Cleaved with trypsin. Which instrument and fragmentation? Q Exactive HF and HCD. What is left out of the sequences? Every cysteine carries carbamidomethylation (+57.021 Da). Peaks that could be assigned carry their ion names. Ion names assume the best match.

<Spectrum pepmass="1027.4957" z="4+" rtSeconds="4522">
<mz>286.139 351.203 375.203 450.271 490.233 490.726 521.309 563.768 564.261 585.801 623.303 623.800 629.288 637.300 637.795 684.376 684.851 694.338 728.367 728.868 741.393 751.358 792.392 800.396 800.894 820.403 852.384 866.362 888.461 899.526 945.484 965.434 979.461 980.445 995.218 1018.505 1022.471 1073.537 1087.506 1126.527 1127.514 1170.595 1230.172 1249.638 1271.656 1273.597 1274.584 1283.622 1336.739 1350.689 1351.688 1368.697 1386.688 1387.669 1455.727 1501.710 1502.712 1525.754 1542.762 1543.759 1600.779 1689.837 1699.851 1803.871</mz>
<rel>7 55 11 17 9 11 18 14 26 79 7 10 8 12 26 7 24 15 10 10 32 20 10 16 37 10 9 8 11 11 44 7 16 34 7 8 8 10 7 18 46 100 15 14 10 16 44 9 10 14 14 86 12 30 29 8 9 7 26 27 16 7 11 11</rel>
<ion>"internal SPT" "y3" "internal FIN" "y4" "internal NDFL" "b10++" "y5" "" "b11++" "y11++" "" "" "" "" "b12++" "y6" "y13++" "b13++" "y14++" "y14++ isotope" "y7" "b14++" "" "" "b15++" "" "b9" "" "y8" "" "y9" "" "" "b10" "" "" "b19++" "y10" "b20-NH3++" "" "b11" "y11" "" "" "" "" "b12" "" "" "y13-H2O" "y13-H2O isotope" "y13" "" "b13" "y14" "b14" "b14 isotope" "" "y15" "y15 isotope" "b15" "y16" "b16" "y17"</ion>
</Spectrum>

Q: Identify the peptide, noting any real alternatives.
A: TN(+0.98)APHSATAQFFINVVDNDFLNFSSPTPQGFGYAVFGK
P(correct): 0.85

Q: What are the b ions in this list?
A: b9, b10, b11, b12, b13, b14, b15, b16 and b19.